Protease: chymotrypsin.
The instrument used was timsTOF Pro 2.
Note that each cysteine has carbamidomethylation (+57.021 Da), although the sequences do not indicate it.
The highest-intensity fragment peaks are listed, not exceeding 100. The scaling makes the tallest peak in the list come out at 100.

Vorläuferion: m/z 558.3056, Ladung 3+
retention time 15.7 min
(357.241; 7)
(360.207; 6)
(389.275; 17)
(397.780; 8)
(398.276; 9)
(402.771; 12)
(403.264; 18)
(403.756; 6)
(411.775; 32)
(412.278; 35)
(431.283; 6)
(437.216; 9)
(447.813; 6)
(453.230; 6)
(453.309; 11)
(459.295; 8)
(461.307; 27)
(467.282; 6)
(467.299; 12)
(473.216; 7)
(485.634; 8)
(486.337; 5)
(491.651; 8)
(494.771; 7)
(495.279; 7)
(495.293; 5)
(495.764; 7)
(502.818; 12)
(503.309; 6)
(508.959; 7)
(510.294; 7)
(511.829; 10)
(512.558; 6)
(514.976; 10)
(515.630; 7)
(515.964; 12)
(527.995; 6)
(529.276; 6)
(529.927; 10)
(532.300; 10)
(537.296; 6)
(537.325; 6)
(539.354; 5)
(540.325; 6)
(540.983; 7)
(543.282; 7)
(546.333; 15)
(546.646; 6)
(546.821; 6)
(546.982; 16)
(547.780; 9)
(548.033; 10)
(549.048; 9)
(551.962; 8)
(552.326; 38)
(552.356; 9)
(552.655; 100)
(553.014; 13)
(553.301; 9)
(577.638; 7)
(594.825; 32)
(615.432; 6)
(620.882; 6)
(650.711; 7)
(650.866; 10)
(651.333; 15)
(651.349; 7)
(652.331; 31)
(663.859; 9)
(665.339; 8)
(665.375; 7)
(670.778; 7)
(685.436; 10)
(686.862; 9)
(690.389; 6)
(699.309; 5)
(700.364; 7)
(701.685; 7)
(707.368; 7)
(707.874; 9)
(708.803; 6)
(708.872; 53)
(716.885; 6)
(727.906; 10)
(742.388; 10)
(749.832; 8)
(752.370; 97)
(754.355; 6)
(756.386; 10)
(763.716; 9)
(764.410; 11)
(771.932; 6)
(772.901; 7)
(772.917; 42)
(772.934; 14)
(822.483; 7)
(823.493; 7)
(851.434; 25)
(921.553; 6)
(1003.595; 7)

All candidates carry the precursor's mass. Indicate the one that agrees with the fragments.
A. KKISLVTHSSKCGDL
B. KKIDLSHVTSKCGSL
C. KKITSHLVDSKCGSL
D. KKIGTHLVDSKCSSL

KKIDLSHVTSKCGSL, choice B. Match counts for b and y ions: 3 for A, 11 for B, 5 for C and 5 for D.

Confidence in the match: almost certain, 99%
Explained peaks: 467.299 = b4-H2O, 494.771 = y9++, 495.279 = y9++ iso1, 502.818 = b9-H2O++, 503.309 = b9-NH3++, 511.829 = b9++, 529.276 = y10-H2O++, 546.333 = b10-H2O++, 546.821 = b10-NH3++, 552.326 = precursor-H2O+++, 552.655 = precursor-NH3+++, 594.825 = y11++, 651.333 = y6, 652.331 = y12++, 685.436 = b6, 690.389 = b12-H2O++, 700.364 = y13-NH3++, 708.872 = y13++, 727.906 = b13++, 752.370 = y7, 764.410 = y14-NH3++, 772.901 = y14++, 822.483 = b7, 823.493 = b7 iso1, 851.434 = y8, 921.553 = b8